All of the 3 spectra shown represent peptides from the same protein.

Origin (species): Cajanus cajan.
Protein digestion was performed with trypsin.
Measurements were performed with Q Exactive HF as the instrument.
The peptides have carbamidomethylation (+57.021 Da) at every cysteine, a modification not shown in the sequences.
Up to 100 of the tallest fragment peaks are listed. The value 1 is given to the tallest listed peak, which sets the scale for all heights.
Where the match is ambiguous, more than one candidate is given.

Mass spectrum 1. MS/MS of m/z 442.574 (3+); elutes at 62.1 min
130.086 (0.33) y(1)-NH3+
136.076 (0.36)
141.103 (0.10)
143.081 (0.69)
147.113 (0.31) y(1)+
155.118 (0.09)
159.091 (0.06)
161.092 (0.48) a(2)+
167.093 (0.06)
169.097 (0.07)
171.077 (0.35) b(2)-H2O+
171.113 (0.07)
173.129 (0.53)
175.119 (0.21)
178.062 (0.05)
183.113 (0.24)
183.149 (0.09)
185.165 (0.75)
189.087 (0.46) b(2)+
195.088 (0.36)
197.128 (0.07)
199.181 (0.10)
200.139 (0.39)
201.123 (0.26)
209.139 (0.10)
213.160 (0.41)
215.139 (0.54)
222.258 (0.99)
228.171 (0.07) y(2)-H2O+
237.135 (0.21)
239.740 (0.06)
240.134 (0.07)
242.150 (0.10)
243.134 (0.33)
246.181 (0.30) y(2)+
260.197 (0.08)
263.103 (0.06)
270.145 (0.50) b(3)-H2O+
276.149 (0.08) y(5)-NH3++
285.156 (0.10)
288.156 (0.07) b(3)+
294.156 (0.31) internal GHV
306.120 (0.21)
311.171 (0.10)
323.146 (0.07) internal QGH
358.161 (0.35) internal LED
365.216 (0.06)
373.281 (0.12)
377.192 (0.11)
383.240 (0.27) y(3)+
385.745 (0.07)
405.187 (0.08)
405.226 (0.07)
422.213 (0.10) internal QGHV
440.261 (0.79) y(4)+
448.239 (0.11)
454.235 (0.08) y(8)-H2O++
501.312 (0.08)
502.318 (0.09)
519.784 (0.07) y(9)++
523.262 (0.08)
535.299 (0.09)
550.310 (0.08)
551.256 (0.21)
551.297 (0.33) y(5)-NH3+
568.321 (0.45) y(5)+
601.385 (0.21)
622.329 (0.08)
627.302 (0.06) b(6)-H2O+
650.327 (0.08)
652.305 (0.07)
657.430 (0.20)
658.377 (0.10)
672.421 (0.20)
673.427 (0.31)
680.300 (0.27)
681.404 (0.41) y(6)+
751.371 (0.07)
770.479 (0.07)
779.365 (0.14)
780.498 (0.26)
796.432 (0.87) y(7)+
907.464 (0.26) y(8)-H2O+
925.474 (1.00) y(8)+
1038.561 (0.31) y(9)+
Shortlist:
1. STVLEDLQGHVK	0.99

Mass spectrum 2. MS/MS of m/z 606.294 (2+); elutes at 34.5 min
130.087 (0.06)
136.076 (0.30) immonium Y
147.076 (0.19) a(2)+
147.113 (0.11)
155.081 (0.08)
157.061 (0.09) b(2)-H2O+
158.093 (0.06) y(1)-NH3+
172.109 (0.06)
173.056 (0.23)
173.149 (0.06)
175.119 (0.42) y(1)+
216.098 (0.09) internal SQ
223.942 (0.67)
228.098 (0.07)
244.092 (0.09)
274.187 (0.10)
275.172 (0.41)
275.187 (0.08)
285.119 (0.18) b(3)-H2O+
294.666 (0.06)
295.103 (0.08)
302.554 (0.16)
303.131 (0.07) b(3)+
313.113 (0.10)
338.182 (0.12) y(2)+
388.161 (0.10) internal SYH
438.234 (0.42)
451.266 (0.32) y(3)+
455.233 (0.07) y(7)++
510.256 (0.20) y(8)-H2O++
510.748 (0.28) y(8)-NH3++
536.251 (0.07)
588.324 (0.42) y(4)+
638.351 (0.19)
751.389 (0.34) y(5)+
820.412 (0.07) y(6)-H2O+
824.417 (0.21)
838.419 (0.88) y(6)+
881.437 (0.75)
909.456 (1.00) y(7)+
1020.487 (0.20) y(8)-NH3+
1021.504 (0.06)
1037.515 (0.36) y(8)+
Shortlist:
1. SSQASYHLYR	0.99

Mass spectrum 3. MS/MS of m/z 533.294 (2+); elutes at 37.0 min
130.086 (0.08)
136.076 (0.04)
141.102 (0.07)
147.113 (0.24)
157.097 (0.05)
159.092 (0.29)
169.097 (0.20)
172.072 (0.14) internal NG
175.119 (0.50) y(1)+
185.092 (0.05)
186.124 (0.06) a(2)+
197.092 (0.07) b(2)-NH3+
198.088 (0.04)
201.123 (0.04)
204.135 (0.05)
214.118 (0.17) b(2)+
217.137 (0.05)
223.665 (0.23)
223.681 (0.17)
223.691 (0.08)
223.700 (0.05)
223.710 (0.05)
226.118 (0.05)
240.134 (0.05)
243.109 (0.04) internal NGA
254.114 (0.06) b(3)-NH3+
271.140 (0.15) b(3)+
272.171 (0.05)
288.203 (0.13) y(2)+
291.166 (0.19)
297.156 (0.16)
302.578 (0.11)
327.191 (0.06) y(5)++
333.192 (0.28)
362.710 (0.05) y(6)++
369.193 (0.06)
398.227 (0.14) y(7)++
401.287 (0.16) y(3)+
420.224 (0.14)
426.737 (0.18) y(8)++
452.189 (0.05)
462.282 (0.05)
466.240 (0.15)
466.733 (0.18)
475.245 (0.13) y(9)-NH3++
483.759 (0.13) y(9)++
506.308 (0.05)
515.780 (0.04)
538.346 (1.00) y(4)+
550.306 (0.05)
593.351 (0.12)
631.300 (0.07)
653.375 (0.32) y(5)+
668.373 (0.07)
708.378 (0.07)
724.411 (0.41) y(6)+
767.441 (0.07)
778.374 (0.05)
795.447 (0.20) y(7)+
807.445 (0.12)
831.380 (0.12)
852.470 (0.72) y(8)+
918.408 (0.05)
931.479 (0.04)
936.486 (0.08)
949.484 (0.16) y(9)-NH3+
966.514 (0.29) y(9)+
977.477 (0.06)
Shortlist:
1. VNGAADHLLR	0.99

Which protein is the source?
Proteasome activator complex subunit 4 (KK1_020470, A0A151UAA0).